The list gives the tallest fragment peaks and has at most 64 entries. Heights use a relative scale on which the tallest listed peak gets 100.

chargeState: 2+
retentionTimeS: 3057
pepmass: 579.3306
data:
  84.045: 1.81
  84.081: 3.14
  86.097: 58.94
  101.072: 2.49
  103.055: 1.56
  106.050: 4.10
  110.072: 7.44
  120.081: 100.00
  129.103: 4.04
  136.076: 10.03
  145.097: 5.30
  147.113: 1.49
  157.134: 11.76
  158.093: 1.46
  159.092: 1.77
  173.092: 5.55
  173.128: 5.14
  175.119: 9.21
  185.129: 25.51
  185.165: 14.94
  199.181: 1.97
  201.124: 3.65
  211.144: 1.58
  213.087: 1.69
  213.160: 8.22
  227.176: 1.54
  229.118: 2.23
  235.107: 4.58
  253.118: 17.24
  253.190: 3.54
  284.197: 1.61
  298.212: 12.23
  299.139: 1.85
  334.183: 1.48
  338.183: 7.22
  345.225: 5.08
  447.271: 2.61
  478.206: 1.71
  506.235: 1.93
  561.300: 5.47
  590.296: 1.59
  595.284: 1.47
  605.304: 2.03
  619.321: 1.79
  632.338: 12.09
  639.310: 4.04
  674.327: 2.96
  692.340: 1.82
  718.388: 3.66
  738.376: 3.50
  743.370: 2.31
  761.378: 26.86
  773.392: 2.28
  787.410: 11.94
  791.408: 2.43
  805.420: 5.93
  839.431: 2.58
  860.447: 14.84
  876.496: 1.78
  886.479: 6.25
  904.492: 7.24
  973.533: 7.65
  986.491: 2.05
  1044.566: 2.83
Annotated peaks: y1 175.119 | y3 345.225 | y5 561.300 | y6 632.338 | y7 761.378 | y8 860.447 | y9 973.533 | y10 1044.566 | b2 185.129 | b3 298.212 | y1-NH3 158.093 | y7-H2O 743.370 | a2 157.134 | int(ALV) 284.197 | imm. E-H2O 84.045 | imm. L/I 86.097
What it could be: {"LALVEASEGIR": "confident, 99%"}
PTMs: none
Theoretical neutral mass: 1156.6452 Da
Mass error: +1.3 ppm
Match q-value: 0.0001
Source protein: TIGR02265 family protein (MXAN_7408, Q1CVQ9)
Residues whose order the peaks leave open: S7-E8, G9-I10
Apparently also in the isolation window: TAFTVSVDYR (2+, m/z 579.79): b2 173.092 | y2 338.183 | y5 639.310 | y6 738.376 | y7 839.431 | y8 986.491

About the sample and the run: Material from Myxococcus xanthus DK 1622 was analysed. Conditions of this sample: strain: DK1622 derivative. Proteins were proteolysed with trypsin. MS/MS acquired on Q Exactive.